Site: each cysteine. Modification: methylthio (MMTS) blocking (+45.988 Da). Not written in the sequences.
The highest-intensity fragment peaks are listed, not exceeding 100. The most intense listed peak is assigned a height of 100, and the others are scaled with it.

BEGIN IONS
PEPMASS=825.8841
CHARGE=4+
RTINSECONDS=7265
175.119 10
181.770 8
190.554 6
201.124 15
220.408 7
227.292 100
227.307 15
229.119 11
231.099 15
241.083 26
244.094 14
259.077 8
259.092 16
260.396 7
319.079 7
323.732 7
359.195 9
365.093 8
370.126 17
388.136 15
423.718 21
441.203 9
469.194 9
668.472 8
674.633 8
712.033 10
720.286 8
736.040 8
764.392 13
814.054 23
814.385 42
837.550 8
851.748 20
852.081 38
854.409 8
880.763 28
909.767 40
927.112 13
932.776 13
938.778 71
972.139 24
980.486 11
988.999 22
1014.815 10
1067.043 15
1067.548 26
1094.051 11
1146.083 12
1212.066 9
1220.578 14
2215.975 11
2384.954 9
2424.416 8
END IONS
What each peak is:
y1 175.119
internal SL 201.124
internal EV 229.119
a2 231.099
b2-H2O 241.083
b2 259.092
y6++ 359.195
internal CSAG 365.093
b3-H2O 370.126
b3 388.136
y7++ 423.718
b4-H2O 469.194
y21+++ 764.392
y22+++ 814.054
y22+++ 13C 814.385
y23+++ 851.748
y23+++ 13C 852.081
y14++ 854.409
y24+++ 880.763
y25+++ 909.767
y26+++ 938.778
y17-NH3++ 980.486
y17++ 988.999
y28+++ 1014.815
y19++ 1067.043
y19++ 13C 1067.548
y20-NH3++ 1094.051
y21++ 1146.083
y22-NH3++ 1212.066
y22++ 1220.578
Match: EEEVSSSLCSAGVGVISCIIQRDEGRTPMR, probability 90%
Modifications: only the fixed ones
Elemental formula: C132H226N40O48S5
Monoisotopic mass: 3299.5077 Da
Backbone bonds with an ion: 14 of 29
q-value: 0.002
Measured neutral mass: 3299.507 Da
Order not fixed by the main ion series: S10-A11, G12-V13, G14-I16, S17-D23, G25-M29

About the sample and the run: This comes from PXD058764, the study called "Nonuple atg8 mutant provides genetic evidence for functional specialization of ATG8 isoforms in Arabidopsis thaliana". The sample comes from Arabidopsis thaliana. The peptides result from digestion with trypsin. Note that the data were acquired on Orbitrap Exploris 480 with HCD fragmentation.